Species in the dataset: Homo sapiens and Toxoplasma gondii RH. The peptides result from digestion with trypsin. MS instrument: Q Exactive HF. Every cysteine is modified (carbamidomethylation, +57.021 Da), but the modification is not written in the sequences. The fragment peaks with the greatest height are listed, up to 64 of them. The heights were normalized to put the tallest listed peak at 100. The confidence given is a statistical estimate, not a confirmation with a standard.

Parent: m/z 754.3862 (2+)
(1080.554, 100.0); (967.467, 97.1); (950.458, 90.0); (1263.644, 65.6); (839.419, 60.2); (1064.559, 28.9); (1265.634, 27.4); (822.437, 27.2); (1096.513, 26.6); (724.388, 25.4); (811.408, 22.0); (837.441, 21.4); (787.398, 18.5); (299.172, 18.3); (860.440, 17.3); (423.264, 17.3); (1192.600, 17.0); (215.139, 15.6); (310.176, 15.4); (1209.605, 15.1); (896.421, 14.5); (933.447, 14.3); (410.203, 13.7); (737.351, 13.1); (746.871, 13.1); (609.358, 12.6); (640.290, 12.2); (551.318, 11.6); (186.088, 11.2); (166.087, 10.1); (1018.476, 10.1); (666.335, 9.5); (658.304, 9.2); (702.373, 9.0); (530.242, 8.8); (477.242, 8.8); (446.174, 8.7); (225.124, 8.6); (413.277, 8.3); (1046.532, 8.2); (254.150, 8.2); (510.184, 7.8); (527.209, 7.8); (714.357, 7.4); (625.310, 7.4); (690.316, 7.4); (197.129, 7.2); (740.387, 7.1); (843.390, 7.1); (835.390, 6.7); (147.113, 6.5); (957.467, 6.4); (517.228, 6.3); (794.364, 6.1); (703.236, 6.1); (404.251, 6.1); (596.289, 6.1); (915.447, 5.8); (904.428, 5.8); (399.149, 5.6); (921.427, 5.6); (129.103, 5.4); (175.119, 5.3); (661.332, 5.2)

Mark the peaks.
147.113 is y1 +K; 310.176 is y2 +Y; 423.264 is y3 +L; 609.358 is y5 +SV; 724.388 is y6 +D; 839.419 is y7 +D; 967.467 is y8 +Q; 1080.554 is y9 +L; 1265.634 is y11 +GQ; 129.103 is y1-H2O; 950.458 is y8-NH3; 596.289 is y10-NH3(2+); 225.124 is b2-H2O; 410.203 is b4-H2O; 215.139 is a2; 186.088 is GQ internal; 299.172 is LGQ internal

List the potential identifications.
ELGQLQDDSVLYK (high, 99%)

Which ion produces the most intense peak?
At m/z 1080.554 the ion is y9, which denotes the last 9 residues (LQDDSVLYK), charge 1+.

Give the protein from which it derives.
Prefoldin subunit, putative (BN1205_003410, B9PQV8, Toxoplasma gondii), residues 43 to 55.

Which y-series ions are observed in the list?
y1, y2, y3, y5, y6, y7, y8, y9 and y11.